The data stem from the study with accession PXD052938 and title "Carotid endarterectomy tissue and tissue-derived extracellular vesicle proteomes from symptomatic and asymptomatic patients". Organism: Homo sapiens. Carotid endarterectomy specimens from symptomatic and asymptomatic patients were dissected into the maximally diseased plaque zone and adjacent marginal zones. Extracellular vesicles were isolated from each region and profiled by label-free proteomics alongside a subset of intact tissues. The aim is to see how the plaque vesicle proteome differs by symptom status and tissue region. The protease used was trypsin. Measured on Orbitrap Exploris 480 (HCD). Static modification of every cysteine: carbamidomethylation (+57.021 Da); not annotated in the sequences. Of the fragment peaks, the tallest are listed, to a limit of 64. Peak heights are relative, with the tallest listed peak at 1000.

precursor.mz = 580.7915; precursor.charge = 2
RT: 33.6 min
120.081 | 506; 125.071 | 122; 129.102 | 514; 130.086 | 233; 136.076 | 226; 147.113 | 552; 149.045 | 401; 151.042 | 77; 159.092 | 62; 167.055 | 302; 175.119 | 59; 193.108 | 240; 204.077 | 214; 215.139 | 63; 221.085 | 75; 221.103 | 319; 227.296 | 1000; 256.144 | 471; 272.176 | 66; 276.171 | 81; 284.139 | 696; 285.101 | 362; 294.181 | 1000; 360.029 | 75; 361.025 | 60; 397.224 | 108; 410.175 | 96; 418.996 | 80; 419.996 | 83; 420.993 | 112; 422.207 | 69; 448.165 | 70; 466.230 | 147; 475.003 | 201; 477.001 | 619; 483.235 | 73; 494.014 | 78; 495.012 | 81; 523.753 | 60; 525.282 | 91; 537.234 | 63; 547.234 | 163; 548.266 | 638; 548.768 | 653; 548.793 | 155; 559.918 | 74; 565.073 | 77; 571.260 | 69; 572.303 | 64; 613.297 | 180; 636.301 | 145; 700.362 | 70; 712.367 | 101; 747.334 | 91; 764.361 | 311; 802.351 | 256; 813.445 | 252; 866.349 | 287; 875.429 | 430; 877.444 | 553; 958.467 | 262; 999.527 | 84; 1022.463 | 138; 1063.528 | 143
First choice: PWIQVDM(ox)QK, 99%
PTMs: oxidation on M7 | Error: -1.0 ppm | Matched intensity: 32% | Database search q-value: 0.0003 | Residues the ladder does not order: M7-Q8
Fragment ions:
120.081 | 506 ?; 125.071 | 122 ?; 129.102 | 514 y1-H2O+; 130.086 | 233 y1-NH3+; 136.076 | 226 ?; 147.113 | 552 y1+; 149.045 | 401 ?; 151.042 | 77 ?; 159.092 | 62 imm(W); 167.055 | 302 ?; 175.119 | 59 ?; 193.108 | 240 ?; 204.077 | 214 ?; 215.139 | 63 ?; 221.085 | 75 ?; 221.103 | 319 ?; 227.296 | 1000 ?; 256.144 | 471 a2+; 272.176 | 66 ?; 276.171 | 81 ?; 284.139 | 696 b2+; 285.101 | 362 ?; 294.181 | 1000 ?; 360.029 | 75 ?; 361.025 | 60 ?; 397.224 | 108 b3+; 410.175 | 96 ?; 418.996 | 80 ?; 419.996 | 83 ?; 420.993 | 112 ?; 422.207 | 69 y3+; 448.165 | 70 ?; 466.230 | 147 ?; 475.003 | 201 ?; 477.001 | 619 ?; 483.235 | 73 ?; 494.014 | 78 ?; 495.012 | 81 ?; 523.753 | 60 y8-NH3++; 525.282 | 91 b4+; 537.234 | 63 y4+; 547.234 | 163 ?; 548.266 | 638 ?; 548.768 | 653 ?; 548.793 | 155 parent-CH4SO++; 559.918 | 74 ?; 565.073 | 77 ?; 571.260 | 69 ?; 572.303 | 64 y5-CH4SO+; 613.297 | 180 ?; 636.301 | 145 y5+; 700.362 | 70 y6-CH4SO+; 712.367 | 101 ?; 747.334 | 91 y6-NH3+; 764.361 | 311 y6+; 802.351 | 256 ?; 813.445 | 252 y7-CH4SO+; 866.349 | 287 ?; 875.429 | 430 ?; 877.444 | 553 y7+; 958.467 | 262 ?; 999.527 | 84 y8-CH4SO+; 1022.463 | 138 ?; 1063.528 | 143 y8+